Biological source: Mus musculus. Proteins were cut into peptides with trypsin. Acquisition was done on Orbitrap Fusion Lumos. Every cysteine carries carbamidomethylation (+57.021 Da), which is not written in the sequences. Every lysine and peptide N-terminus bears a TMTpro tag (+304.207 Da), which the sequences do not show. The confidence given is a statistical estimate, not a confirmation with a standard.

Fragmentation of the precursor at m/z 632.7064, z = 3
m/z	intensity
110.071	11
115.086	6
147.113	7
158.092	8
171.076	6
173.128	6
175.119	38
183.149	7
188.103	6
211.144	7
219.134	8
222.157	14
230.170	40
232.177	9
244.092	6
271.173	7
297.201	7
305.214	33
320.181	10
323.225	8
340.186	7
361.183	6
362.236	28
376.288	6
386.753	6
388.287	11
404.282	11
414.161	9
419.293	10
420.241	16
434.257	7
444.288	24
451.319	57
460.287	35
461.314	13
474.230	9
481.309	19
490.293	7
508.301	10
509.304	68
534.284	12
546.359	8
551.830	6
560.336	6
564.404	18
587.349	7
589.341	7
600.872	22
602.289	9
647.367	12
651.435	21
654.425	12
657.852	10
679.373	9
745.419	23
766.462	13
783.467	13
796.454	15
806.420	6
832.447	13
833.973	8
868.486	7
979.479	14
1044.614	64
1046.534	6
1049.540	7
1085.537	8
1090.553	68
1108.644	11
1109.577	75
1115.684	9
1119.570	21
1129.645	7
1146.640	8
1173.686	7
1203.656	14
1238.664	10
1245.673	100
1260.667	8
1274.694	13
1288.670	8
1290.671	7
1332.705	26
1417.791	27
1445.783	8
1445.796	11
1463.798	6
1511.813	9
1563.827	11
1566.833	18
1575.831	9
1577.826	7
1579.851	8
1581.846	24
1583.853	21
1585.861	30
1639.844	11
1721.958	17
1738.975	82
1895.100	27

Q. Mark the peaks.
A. 271.17 is b2-NH3^2, 305.21 is whole tag, 451.32 is y1, 461.31 is b1, 564.40 is y2, 651.44 is y3, 654.43 is b3-NH3, 657.85 is b9-H2O^2, 766.46 is y4, 783.47 is b4-NH3, 1245.67 is b8, 1332.71 is b9, 1417.79 is y10-H2O, 1445.80 is b10

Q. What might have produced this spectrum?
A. RPLETTQDSLK
Probability correct: 99%

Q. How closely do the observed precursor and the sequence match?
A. Computed m/z 632.7064, giving 0.0 ppm error.

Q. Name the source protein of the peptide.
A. HCLS1-binding protein 3 (Hs1bp3, Q3TC93), residues 258 to 268.

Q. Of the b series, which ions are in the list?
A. b1, b8, b9 and b10.

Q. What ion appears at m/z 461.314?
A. The peak at m/z 461.314 is the ion b1, which here means the first residue (R), charge 1+.